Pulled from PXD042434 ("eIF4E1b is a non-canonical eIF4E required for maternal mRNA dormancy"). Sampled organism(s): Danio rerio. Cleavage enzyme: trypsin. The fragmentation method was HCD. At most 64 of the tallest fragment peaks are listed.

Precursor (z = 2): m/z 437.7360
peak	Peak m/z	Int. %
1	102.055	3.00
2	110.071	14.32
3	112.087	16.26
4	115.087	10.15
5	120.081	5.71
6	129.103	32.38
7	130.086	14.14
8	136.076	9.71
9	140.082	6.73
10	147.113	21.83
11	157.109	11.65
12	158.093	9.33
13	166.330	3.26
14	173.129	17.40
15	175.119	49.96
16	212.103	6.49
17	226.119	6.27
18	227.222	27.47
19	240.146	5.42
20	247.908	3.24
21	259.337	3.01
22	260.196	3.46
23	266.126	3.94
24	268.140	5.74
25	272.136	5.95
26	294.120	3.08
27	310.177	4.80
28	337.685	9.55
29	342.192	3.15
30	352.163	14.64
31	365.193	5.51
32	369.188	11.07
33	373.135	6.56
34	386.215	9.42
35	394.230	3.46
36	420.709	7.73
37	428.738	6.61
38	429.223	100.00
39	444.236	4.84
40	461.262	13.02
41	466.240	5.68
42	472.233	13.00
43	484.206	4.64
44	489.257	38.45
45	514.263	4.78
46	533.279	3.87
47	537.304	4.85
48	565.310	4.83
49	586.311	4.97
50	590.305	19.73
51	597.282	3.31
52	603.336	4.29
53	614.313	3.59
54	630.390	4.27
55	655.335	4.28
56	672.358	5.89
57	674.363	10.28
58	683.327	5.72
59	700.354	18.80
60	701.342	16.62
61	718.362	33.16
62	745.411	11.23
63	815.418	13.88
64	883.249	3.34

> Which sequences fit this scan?
RQGFPNR
Certainty: 99%
Other candidates: none close

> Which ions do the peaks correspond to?
429.22 is prec-NH3^2+; 175.12 is y1; 489.26 is b4; 718.36 is y6; 590.31 is y5; 700.35 is b6; 701.34 is y6-NH3; 112.09 is imm(R-NH3); 461.26 is a4; 472.23 is b4-NH3; 157.11 is y1-H2O; 369.19 is y3-NH3; 386.22 is y3; 158.09 is y1-NH3; 212.10 is internal-PN; 272.14 is y2-NH3; 672.36 is a6; 268.14 is b2-NH3; 683.33 is b6-NH3; 120.08 is imm(F); 586.31 is b5; 533.28 is y4; 342.19 is b3

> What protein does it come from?
Uncharacterized protein myh14 isoform X1 (myh14, A0A8M2B482), residues 772 to 778 (shared; other genes: 5).

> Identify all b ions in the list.
b3, b4, b5 and b6.